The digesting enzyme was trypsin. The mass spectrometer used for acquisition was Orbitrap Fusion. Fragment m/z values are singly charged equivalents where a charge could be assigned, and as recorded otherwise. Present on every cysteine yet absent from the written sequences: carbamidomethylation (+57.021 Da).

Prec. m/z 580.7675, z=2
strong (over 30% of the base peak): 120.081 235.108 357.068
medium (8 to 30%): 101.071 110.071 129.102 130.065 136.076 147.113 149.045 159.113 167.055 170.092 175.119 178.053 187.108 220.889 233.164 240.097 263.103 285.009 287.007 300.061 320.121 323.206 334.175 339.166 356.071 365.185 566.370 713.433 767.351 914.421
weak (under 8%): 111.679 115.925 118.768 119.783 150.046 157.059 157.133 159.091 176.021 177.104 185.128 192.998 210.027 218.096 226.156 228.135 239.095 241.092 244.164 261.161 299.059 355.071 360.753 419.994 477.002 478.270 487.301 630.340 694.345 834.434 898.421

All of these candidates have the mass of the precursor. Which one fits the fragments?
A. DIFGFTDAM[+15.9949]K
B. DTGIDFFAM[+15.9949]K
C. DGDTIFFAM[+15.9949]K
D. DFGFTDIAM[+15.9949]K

The answer is D. Counting the matched b and y ions gives 2 for A, 2 for B, 2 for C and 7 for D.

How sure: 99%
Peak assignments: 120.081 [Imm-F], 129.102 [y1-H2O], 147.113 [y1], 235.108 [a2], 263.103 [b2], 320.121 [b3], 339.166 [y6-NH3++], 365.185 [y3], 478.270 [y4], 694.345 [y6], 834.434 [y8-CH4SO], 898.421 [y8]